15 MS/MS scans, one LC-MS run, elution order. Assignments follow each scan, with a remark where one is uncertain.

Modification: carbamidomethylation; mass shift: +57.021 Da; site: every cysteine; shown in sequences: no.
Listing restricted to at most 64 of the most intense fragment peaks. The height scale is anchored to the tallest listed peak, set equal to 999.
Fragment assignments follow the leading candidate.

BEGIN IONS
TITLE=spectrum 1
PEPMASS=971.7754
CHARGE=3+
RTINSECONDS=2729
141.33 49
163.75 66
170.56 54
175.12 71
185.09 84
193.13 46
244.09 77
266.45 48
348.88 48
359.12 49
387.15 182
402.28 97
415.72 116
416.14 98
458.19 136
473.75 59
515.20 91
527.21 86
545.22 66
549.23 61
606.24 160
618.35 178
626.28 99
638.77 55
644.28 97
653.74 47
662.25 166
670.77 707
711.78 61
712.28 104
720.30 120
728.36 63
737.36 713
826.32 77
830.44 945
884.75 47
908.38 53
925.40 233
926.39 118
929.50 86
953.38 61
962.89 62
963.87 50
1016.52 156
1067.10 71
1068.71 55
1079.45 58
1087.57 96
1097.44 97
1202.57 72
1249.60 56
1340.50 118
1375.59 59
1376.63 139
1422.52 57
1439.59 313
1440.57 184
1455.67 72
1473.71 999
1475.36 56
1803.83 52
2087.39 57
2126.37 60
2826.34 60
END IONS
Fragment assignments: 175.12 [y1] | 185.09 [internal PS] | 193.13 [y3-17^2] | 244.09 [internal NE] | 359.12 [internal DNE] | 387.15 [internal PSSD] | 402.28 [y3] | 415.72 [y7^2] | 416.14 [internal GDNE] | 458.19 [internal DNEV] | 527.21 [b4] | 545.22 [internal PSSDAS] | 549.23 [b10^2] | 606.24 [b11^2] | 618.35 [y5] | 662.25 [b12-17^2] | 670.77 [b12^2] | 711.78 [b13-17^2] | 712.28 [b6] | 720.30 [b13^2] | 728.36 [y14-18^2] | 737.36 [y14^2] | 826.32 [b7] | 830.44 [y7] | 908.38 [b8-17] | 925.40 [b8] | 929.50 [y8] | 1016.52 [y9] | 1079.45 [b10-18] | 1087.57 [y10] | 1097.44 [b10] | 1340.50 [b12] | 1375.59 [b13-64] | 1439.59 [b13] | 1473.71 [y14]
Suggested sequence: NM[Oxidation]HQNANVGDNEVPSSDASVPDTDVKR at M+1
Estimated confidence: 95%
Could also be: NMH[Oxidation]QNANVGDNEVPSSDASVPDTDVKR at M+1 (5%)
The peaks do not settle the modification site.
Monoisotopic mass: 2911.3002 Da | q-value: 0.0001 | Residues whose order the peaks leave open: N1-Q4, N5-A6, G9-D10, P14-D17, P21-D22, T23-D24, V25-K26

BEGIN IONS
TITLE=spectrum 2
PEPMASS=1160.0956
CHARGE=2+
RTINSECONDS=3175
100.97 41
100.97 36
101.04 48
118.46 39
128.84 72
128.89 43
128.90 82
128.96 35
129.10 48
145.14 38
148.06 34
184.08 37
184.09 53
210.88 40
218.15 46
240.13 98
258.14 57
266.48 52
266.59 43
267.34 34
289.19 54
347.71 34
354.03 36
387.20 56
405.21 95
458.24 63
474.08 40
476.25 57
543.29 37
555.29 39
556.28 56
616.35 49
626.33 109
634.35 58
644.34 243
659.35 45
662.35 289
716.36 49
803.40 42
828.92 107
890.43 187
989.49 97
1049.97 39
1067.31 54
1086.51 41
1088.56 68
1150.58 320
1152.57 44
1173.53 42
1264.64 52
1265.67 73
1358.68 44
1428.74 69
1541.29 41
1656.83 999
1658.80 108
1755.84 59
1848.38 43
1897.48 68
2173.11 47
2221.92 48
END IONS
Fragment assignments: 129.10 [y1-18] | 218.15 [y2] | 240.13 [b2-18] | 258.14 [b2] | 289.19 [y3] | 387.20 [b3-18] | 405.21 [b3] | 458.24 [b4-18] | 476.25 [b4] | 634.35 [a6] | 644.34 [b6-18] | 659.35 [y9] | 662.35 [b6] | 716.36 [y10] | 803.40 [y11] | 828.92 [y22^2] | 890.43 [y12] | 989.49 [y13] | 1088.56 [y14] | 1150.58 [prec-18^2] | 1428.74 [b16] | 1656.83 [y22] | 1755.84 [b21-18]
Suggested sequence: EKFASVPSGGGGGVVVSSGGGGGAAAAK at M+1
Estimated confidence: 90%
Monoisotopic mass: 2317.1662 Da | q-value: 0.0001 | Residues whose order the peaks leave open: E1-K2, S5-V6, P7-V14, G20-A25, A27-K28

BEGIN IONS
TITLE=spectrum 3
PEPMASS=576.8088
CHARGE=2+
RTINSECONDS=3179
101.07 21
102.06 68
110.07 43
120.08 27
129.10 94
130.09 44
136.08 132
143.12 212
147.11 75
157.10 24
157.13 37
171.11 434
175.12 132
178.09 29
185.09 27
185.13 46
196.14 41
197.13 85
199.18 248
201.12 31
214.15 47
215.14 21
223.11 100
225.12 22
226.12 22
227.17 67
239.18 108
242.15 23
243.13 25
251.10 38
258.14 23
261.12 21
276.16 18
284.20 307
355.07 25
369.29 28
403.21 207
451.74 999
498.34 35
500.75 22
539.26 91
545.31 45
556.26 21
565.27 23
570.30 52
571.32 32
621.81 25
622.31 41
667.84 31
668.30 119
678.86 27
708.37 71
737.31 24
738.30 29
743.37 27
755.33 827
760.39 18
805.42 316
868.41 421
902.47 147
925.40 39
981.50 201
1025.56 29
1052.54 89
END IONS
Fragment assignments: 102.06 [immonium E] | 136.08 [immonium Y] | 143.12 [a2] | 157.13 [internal AL-28] | 171.11 [b2] | 175.12 [y1] | 185.13 [internal AL] | 199.18 [internal LI-28] | 201.12 [internal IS] | 223.11 [internal SY-28] | 227.17 [internal LI] | 251.10 [internal SY] | 284.20 [b3] | 539.26 [y4] | 668.30 [y5] | 738.30 [y6-17] | 755.33 [y6] | 868.41 [y7] | 981.50 [y8] | 1052.54 [y9]
Suggested sequence: VALISENSYR at M+1
Estimated confidence: 99%
Monoisotopic mass: 1150.5982 Da | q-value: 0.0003 | Residues whose order the peaks leave open: N7-Y9

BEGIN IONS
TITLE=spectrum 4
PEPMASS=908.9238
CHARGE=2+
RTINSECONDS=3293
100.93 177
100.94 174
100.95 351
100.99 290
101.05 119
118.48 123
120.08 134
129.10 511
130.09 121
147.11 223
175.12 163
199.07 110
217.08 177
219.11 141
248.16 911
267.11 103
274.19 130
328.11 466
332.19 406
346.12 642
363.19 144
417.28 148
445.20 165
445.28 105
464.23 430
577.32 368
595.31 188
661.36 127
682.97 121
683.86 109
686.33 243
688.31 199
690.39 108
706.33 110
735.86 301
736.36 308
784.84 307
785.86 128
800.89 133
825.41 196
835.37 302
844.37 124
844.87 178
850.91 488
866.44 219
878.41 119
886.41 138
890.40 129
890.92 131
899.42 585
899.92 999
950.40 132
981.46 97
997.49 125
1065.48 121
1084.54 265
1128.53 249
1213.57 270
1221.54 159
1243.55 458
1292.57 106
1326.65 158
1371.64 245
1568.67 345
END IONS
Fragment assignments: 120.08 [immonium F] | 129.10 [y1-18] | 130.09 [y1-17] | 147.11 [y1] | 199.07 [b2-18] | 217.08 [b2] | 219.11 [internal AF] | 248.16 [y2] | 328.11 [b3-18] | 346.12 [b3] | 445.20 [b4] | 595.31 [y5] | 686.33 [y11^2] | 688.31 [b6] | 735.86 [y12^2] | 736.36 [y12^2 iso1] | 784.84 [b13^2] | 835.37 [b7] | 850.91 [y14^2] | 866.44 [y7] | 899.42 [prec-18^2] | 899.92 [prec-17^2] | 950.40 [b8] | 981.46 [y8] | 1128.53 [y9] | 1221.54 [b10] | 1243.55 [y10] | 1292.57 [b11] | 1371.64 [y11] | 1568.67 [b13]
Suggested sequence: DTEVKDFDRDAFETK at M+1
Estimated confidence: 99%
Monoisotopic mass: 1814.8323 Da | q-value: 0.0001 | Residues whose order the peaks leave open: R9-D10, F12-E13

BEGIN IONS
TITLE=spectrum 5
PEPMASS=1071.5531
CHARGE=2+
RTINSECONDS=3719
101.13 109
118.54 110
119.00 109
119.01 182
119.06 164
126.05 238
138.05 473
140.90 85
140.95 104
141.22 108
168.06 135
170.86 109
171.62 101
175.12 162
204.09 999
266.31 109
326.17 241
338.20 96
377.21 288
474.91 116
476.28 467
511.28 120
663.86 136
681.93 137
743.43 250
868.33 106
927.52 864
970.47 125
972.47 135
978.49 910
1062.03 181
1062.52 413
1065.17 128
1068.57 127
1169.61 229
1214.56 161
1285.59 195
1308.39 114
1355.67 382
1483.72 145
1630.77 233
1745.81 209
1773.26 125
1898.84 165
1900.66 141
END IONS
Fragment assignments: 175.12 [y1] | 326.17 [internal PLD] | 377.21 [y3] | 476.28 [y4] | 511.28 [b5] | 743.43 [y7] | 927.52 [y9] | 972.47 [b9] | 978.49 [y18^2] | 1062.03 [prec-18^2] | 1062.52 [prec-17^2] | 1169.61 [y11] | 1214.56 [b11] | 1355.67 [y13] | 1483.72 [y14] | 1745.81 [y16]
Suggested sequence: GKPLDFQGENQPSPAVVTTR at M+1
Estimated confidence: 99%
Monoisotopic mass: 2140.0913 Da | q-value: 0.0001 | Residues whose order the peaks leave open: G1-K2, P3-L4, G8-E9, N10-Q11, P12-S13, P14-V16

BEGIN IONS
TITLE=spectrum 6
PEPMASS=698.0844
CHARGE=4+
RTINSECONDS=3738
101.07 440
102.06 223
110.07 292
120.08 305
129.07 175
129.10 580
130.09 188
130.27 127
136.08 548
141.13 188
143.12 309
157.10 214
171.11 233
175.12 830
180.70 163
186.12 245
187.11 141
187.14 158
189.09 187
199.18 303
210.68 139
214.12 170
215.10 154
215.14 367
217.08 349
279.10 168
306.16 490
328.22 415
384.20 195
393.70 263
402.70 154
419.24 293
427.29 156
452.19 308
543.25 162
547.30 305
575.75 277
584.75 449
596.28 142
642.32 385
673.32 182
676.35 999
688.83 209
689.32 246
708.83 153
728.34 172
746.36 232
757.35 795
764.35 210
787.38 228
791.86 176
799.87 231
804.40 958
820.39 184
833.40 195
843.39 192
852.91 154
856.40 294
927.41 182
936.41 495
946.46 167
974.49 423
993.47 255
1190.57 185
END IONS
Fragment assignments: 101.07 [immonium Q] | 102.06 [immonium E] | 129.10 [internal GV-28] | 143.12 [internal GL-28] | 157.10 [internal GV] | 171.11 [internal GL] | 175.12 [y1] | 186.12 [b2] | 187.11 [internal VD-28] | 189.09 [internal SE-28] | 214.12 [internal GGV] | 215.10 [internal VD] | 217.08 [internal SE] | 306.16 [y2] | 393.70 [y6-18^2] | 402.70 [y6^2] | 419.24 [y3] | 543.25 [b7] | 547.30 [y4] | 642.32 [b8] | 676.35 [y5] | 757.35 [b9] | 764.35 [b16^2] | 787.38 [y22^3] | 799.87 [b17^2] | 804.40 [y6] | 843.39 [b18^2] | 856.40 [b10] | 927.41 [b20-18^2] | 936.41 [b20^2] | 974.49 [y8] | 1190.57 [y10]
Suggested sequence: KGGGEGGVDVDDGKQQASEGLQEQLMR at M+1
Estimated confidence: 99%
Monoisotopic mass: 2787.3093 Da | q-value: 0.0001 | Residues whose order the peaks leave open: K1-G2, G3-E5, D11-Q16

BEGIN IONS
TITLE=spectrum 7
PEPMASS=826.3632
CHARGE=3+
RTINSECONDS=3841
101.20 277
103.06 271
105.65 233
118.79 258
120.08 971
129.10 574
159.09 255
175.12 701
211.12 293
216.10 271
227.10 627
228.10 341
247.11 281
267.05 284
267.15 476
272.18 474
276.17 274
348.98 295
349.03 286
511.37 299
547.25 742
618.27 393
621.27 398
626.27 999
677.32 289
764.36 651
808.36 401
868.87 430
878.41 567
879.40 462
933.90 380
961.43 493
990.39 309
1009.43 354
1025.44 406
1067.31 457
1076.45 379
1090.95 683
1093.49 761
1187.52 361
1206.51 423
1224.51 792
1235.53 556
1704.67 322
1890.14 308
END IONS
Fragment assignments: 159.09 [immonium W] | 175.12 [y1] | 276.17 [y2] | 547.25 [b10^2] | 618.27 [y10^2] | 764.36 [y6] | 878.41 [y7] | 879.40 [b8] | 961.43 [b9-17] | 1009.43 [y8] | 1076.45 [b10-17] | 1093.49 [b10] | 1235.53 [y10]
Suggested sequence: NPNDLHSTVDM[Oxidation]PEMNSSQWTR at M+2
Estimated confidence: 80%
Could also be: NPNDLHSTVDMPEM[Oxidation]NSSQWTR at M+2 (10%)
The peaks do not settle the modification site.

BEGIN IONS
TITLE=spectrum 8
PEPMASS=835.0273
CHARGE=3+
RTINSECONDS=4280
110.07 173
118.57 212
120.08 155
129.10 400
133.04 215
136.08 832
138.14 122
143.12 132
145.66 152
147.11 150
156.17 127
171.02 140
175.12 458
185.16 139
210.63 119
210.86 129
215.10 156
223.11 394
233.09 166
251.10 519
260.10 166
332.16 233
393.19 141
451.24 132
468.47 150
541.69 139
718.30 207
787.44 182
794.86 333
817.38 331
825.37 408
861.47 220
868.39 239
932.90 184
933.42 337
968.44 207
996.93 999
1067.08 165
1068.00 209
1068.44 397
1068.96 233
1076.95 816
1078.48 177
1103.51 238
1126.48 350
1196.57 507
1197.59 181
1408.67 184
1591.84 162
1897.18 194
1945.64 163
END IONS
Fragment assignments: 110.07 [immonium H] | 133.04 [immonium C(cam)] | 136.08 [immonium Y] | 175.12 [y1] | 223.11 [a2] | 233.09 [b2-18] | 251.10 [b2] | 332.16 [b3-18] | 393.19 [y3] | 718.30 [y19^3] | 861.47 [y7] | 868.39 [y15^2] | 932.90 [y16^2] | 968.44 [y17^2] | 996.93 [y18^2] | 1068.44 [y19-17^2] | 1076.95 [y19^2] | 1126.48 [y20^2] | 1196.57 [y10]
Suggested sequence: YSVCGAECGGQHGYDNQLLSMR at M+1
Estimated confidence: 90%
Monoisotopic mass: 2501.0522 Da | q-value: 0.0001 | Residues whose order the peaks leave open: Y1-S2, C8-H12, G13-D15, N16-L19, S20-M21

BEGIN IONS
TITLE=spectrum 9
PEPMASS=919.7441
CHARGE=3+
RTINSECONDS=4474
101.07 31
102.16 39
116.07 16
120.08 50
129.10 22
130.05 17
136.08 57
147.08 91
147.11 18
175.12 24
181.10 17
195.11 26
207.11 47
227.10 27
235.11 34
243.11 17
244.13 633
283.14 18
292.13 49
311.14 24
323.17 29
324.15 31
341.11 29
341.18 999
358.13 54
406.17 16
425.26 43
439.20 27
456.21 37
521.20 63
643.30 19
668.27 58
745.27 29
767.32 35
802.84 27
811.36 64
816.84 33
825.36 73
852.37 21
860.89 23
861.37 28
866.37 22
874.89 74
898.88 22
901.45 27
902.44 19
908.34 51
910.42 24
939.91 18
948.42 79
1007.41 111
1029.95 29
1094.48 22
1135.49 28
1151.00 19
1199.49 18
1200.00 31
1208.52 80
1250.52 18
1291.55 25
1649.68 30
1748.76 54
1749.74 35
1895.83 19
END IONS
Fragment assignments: 101.07 [immonium Q] | 120.08 [immonium F] | 130.05 [y1-17] | 136.08 [immonium Y] | 147.08 [y1] | 195.11 [internal PP] | 207.11 [a2] | 227.10 [y2-17] | 235.11 [b2] | 243.11 [internal QN] | 244.13 [y2] | 283.14 [internal FY-28] | 292.13 [internal YQ] | 311.14 [internal FY] | 323.17 [y3-18] | 324.15 [y3-17] | 341.18 [y3] | 358.13 [internal QND] | 406.17 [internal YQN] | 439.20 [internal FYQ] | 456.21 [y4] | 521.20 [internal YQND] | 745.27 [b6] | 816.84 [b14-17^2] | 825.36 [b14^2] | 861.37 [y7] | 866.37 [b15-17^2] | 874.89 [b15^2] | 908.34 [b7] | 939.91 [b16-17^2] | 948.42 [b16^2] | 1007.41 [b8] | 1029.95 [b17^2] | 1135.49 [b9] | 1151.00 [b19^2] | 1199.49 [b20-18^2] | 1200.00 [b20-17^2] | 1208.52 [b20^2] | 1250.52 [b10] | 1649.68 [b14] | 1748.76 [b15] | 1895.83 [b16]
Suggested sequence: SFEEDHYVKDEGNVVFYQNDPPQ at M+1
Estimated confidence: 99%
Monoisotopic mass: 2755.2038 Da | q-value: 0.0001 | Residues whose order the peaks leave open: S1-F2, E3-H6, E11-V14, Q18-N19

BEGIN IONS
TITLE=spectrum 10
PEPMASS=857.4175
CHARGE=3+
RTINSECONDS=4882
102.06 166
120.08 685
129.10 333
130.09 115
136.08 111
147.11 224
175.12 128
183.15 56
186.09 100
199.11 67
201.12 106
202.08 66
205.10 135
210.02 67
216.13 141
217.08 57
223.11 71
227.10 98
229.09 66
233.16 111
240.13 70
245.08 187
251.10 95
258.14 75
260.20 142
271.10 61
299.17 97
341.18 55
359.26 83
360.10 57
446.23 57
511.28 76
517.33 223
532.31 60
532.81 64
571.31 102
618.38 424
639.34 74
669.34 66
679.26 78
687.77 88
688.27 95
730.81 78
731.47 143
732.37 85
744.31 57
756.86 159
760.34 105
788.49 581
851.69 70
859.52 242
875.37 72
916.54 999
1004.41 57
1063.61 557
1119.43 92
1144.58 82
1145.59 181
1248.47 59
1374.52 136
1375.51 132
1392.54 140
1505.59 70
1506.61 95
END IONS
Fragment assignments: 102.06 [immonium E] | 120.08 [immonium F] | 129.10 [y1-18] | 130.09 [y1-17] | 147.11 [y1] | 186.09 [internal NA] | 199.11 [b2-17] | 201.12 [internal SL] | 205.10 [internal FG] | 216.13 [b2] | 217.08 [internal ED-28] | 240.13 [internal GSL-18] | 245.08 [internal ED] | 258.14 [internal GSL] | 260.20 [y2] | 299.17 [b3-18] | 359.26 [y3] | 360.10 [internal DED] | 517.33 [y5] | 532.31 [y11^2] | 532.81 [y11^2 iso1] | 618.38 [y6] | 687.77 [b13-18^2] | 688.27 [b13-18^2 iso1] | 731.47 [y7] | 744.31 [b14-18^2] | 760.34 [b7] | 788.49 [y8] | 859.52 [y9] | 875.37 [b8] | 916.54 [y10] | 1004.41 [b9] | 1063.61 [y11] | 1119.43 [b10] | 1374.52 [b13-18] | 1375.51 [b13-17] | 1392.54 [b13]
Suggested sequence: SKTENAEDEDEGSLFGAGITGTVLK at M+2
Estimated confidence: 99%
Monoisotopic mass: 2567.2239 Da | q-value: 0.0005 | Residues whose order the peaks leave open: S1-K2, T3-E7, E11-S13, G21-T22

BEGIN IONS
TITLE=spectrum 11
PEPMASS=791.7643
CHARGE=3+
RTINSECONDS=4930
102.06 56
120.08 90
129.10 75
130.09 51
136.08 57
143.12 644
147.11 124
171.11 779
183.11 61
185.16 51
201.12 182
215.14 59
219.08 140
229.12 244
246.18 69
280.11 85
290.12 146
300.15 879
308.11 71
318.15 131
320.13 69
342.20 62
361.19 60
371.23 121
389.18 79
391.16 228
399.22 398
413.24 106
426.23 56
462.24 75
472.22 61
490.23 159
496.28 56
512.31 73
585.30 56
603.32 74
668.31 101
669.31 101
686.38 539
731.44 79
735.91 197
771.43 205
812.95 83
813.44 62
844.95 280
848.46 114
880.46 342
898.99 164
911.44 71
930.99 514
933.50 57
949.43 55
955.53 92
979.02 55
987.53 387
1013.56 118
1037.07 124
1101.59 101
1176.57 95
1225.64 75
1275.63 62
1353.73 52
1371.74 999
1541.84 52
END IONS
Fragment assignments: 102.06 [immonium E] | 129.10 [y1-18] | 130.09 [y1-17] | 143.12 [a2] | 147.11 [y1] | 171.11 [b2] | 183.11 [internal LS-18] | 201.12 [internal LS] | 215.14 [y4-17^2] | 219.08 [internal AM[Oxidation]] | 229.12 [internal VE] | 246.18 [y2] | 290.12 [internal AM[Oxidation]A] | 300.15 [b3] | 318.15 [internal M[Oxidation]AV] | 320.13 [internal TAM[Oxidation]] | 342.20 [internal EVL] | 371.23 [a4] | 389.18 [internal AM[Oxidation]AV] | 391.16 [internal TAM[Oxidation]A] | 399.22 [b4] | 512.31 [b5] | 686.38 [y12^2] | 731.44 [y6] | 735.91 [y13^2] | 771.43 [y14^2] | 812.95 [y15-64^2] | 844.95 [y15^2] | 848.46 [y16-64^2] | 880.46 [y16^2] | 898.99 [y17-64^2] | 930.99 [y17^2] | 933.50 [y8] | 955.53 [y18-64^2] | 979.02 [y18-17^2] | 987.53 [y18^2] | 1037.07 [y19^2] | 1101.59 [y20^2] | 1353.73 [y12-18] | 1371.74 [y12] | 1541.84 [y14]
Suggested sequence: AVEVLTAM[Oxidation]AVPVELSDRESLVK at M+1
Estimated confidence: 99%
Monoisotopic mass: 2371.2669 Da | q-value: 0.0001 | Residues whose order the peaks leave open: A1-V2, P11-L14, S15-D16, R17-L20

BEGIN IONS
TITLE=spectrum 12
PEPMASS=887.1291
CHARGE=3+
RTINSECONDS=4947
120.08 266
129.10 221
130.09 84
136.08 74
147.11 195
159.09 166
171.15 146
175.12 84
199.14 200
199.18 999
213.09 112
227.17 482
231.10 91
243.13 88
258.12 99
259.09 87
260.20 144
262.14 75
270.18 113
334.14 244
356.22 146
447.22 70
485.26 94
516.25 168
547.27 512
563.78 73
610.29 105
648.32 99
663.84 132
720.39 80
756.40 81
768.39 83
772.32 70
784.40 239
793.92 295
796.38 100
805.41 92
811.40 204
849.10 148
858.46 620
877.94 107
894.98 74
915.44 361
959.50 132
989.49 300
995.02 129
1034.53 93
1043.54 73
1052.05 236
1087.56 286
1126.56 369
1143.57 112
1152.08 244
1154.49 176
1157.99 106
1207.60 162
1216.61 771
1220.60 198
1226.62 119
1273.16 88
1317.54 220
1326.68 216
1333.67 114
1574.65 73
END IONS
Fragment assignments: 129.10 [y1-18] | 130.09 [y1-17] | 147.11 [y1] | 199.18 [a2] | 213.09 [internal ET-18] | 227.17 [b2] | 231.10 [internal ET] | 243.13 [internal IE] | 259.09 [internal EE] | 260.20 [y2] | 270.18 [internal VIG] | 356.22 [b3] | 485.26 [b4] | 768.39 [y21^3] | 811.40 [y22^3] | 849.10 [y23^3] | 858.46 [y7-18] | 894.98 [y16^2] | 959.50 [y17^2] | 995.02 [y18^2] | 1034.53 [y9] | 1052.05 [y19^2] | 1087.56 [y20^2] | 1126.56 [b21-18^2] | 1143.57 [y21-17^2] | 1152.08 [y21^2] | 1207.60 [y22-18^2] | 1216.61 [y22^2] | 1220.60 [y11] | 1226.62 [b11] | 1333.67 [y12]
Suggested sequence: IIEEANAELDKVIGEGTKEETELK at M+1
Estimated confidence: 99%
Monoisotopic mass: 2657.3647 Da | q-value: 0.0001 | Residues whose order the peaks leave open: L9-K11, G14-E15, G16-E22

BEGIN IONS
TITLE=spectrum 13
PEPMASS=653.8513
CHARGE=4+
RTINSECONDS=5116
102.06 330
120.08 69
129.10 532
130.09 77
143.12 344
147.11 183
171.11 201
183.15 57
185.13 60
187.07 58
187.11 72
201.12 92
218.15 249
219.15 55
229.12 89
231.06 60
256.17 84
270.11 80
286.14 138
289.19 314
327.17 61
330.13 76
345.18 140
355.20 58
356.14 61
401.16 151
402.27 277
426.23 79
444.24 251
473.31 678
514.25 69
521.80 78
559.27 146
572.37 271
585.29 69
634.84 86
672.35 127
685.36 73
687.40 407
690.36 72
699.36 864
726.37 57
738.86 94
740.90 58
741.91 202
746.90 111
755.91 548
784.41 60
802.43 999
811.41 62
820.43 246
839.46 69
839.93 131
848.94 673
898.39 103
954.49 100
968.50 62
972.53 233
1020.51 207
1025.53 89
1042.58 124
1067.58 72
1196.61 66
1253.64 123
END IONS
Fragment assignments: 102.06 [immonium E] | 129.10 [y1-18] | 130.09 [y1-17] | 143.12 [internal GL-28] | 147.11 [y1] | 171.11 [internal GL] | 185.13 [internal AL] | 187.07 [internal EG] | 201.12 [y2-17] | 218.15 [y2] | 229.12 [internal DI] | 231.06 [internal DD] | 256.17 [internal ALA] | 286.14 [internal GLD] | 289.19 [y3] | 327.17 [b3-18] | 330.13 [internal DDV] | 345.18 [b3] | 356.14 [internal PEE] | 401.16 [internal GLDD] | 402.27 [y4] | 426.23 [b4-18] | 444.24 [b4] | 473.31 [y5] | 521.80 [b9^2] | 559.27 [b5] | 572.37 [y6] | 634.84 [b11^2] | 672.35 [b6] | 687.40 [y7] | 690.36 [b12-18^2] | 699.36 [b12^2] | 746.90 [b13-18^2] | 755.91 [b13^2] | 784.41 [y8-18] | 802.43 [y8] | 820.43 [b14^2] | 839.93 [b15-18^2] | 848.94 [b15^2] | 972.53 [y10] | 1020.51 [b18^2] | 1042.58 [b9]
Suggested sequence: TDKVDITLRPEELEGLDDVALAAK at M+1
Estimated confidence: 99%
Monoisotopic mass: 2610.3752 Da | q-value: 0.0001 | Residues whose order the peaks leave open: T1-K3, T7-R9, P10-E11

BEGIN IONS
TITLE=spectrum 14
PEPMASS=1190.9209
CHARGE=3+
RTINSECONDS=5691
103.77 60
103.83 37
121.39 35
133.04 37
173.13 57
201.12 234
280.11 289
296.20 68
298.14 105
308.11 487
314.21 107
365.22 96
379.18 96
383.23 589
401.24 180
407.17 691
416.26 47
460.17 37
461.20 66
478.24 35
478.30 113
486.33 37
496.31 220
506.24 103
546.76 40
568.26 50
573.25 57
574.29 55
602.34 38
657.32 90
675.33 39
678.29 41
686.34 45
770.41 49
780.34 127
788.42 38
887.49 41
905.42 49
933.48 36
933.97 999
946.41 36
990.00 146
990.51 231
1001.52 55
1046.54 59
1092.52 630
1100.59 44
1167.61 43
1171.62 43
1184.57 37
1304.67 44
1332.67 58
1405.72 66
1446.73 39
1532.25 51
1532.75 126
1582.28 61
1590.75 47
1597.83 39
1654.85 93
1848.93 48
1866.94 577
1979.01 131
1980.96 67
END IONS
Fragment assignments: 133.04 [a1] | 280.11 [a2] | 296.20 [internal TLV-18] | 298.14 [internal PAE] | 308.11 [b2] | 314.21 [internal TLV] | 379.18 [a3] | 407.17 [b3] | 460.17 [internal DTDQ] | 461.20 [internal PAEY] | 478.24 [a4] | 506.24 [b4] | 546.76 [y9^2] | 568.26 [y4] | 675.33 [internal PAEYLT] | 678.29 [b6] | 780.34 [y6] | 905.42 [b8] | 990.00 [y17^2] | 990.51 [y17^2 iso1] | 1046.54 [y18^2] | 1092.52 [y9] | 1184.57 [prec-17^3] | 1304.67 [y11] | 1332.67 [y23^2] | 1405.72 [y12] | 1532.25 [y27^2] | 1532.75 [y27^2 iso1] | 1590.75 [b14] | 1979.01 [y17]
Suggested sequence: CFVVGDNIDTDQIIPAEYLTLVPSKPDEYEK at M+2
Estimated confidence: 85%
Monoisotopic mass: 3567.7331 Da | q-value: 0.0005 | Residues whose order the peaks leave open: C1-F2, G5-D6, N7-I8, D9-I13, P15-L19, L21-V22, P23-K25, P26-D27, E28-K31

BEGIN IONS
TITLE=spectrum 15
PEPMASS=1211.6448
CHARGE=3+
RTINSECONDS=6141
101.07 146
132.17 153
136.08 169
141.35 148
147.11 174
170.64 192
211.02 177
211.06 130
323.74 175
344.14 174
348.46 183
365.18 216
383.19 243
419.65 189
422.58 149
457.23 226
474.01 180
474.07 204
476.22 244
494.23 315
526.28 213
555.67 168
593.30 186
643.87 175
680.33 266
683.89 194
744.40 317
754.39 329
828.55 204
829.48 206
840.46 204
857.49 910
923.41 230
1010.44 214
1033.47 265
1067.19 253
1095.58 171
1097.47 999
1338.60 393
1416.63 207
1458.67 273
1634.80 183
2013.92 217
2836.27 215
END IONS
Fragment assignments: 101.07 [immonium Q] | 147.11 [y1] | 344.14 [internal DVE] | 365.18 [y3] | 457.23 [internal LDVE] | 476.22 [y4-18] | 494.23 [y4] | 593.30 [y5] | 680.33 [y6] | 744.40 [b8] | 840.46 [b9-17] | 857.49 [b9] | 923.41 [y8] | 1010.44 [y9] | 1033.47 [y10-64] | 1097.47 [y10] | 1338.60 [y12]
Suggested sequence: IQGIGAGFIPSILDVEILDEVIQISSNESVEM[Oxidation]AK at M+2
Estimated confidence: 90%
Monoisotopic mass: 3629.8750 Da | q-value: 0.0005 | Residues whose order the peaks leave open: I1-F8, P10-I22, Q23-I24, N27-E28, M32-A33

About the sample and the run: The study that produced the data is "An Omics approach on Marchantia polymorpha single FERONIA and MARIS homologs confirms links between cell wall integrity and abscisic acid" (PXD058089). organism=Marchantia polymorpha. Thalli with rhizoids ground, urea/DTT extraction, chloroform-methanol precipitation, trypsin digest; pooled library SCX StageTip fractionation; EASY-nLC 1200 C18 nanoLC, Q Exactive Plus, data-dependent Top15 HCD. For digestion, trypsin was used. Precursors were fragmented using HCD; instrument: Q Exactive Plus.